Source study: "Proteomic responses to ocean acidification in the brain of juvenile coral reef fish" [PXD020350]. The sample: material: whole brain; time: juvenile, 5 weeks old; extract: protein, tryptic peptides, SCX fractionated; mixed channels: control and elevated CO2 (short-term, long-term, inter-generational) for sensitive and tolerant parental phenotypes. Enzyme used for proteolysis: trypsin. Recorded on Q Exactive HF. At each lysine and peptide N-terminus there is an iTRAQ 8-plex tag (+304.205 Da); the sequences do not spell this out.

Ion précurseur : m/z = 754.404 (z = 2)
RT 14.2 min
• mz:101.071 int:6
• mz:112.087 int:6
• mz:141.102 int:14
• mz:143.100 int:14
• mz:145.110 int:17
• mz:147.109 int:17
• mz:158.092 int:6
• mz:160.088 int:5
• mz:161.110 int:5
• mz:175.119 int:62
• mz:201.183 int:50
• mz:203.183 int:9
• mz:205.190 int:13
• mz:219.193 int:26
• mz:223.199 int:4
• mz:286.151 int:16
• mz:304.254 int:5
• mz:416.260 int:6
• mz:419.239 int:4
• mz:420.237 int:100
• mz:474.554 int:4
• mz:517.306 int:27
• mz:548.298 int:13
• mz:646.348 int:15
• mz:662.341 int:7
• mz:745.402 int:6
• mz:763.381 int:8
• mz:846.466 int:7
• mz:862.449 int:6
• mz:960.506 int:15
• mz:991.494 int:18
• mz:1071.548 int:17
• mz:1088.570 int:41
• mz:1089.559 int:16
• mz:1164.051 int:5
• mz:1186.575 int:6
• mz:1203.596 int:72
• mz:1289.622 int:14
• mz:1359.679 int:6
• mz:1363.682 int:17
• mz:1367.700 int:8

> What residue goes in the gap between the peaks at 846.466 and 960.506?
Gap: 114.040 | Match: asparagine (N) | Residue mass: 114.043

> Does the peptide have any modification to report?
None to report.

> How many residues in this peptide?
Peptide length = 10 residues.

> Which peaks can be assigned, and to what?
b1 at 420.237 | y1 at 175.119 | y9 at 1088.570 | y4 at 517.306 | b6 at 991.494 | y9-NH3 at 1071.548 | y2-NH3 at 286.151 | y8 at 960.506 | y5 at 646.348 | b2 at 548.298 | b4 at 763.381 | y7 at 846.466 | b3 at 662.341 | Imm-Q at 101.071 | Imm-R-NH3 at 112.087 | parent-H2O^2 at 745.402 | y3 at 416.260 | y1-NH3 at 158.092 | b5 at 862.449

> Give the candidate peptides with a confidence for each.
DQNTVETLQR (almost certain, 99%)

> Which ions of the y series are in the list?
y1, y3, y4, y5, y7, y8 and y9.

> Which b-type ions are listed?
b1, b2, b3, b4, b5 and b6.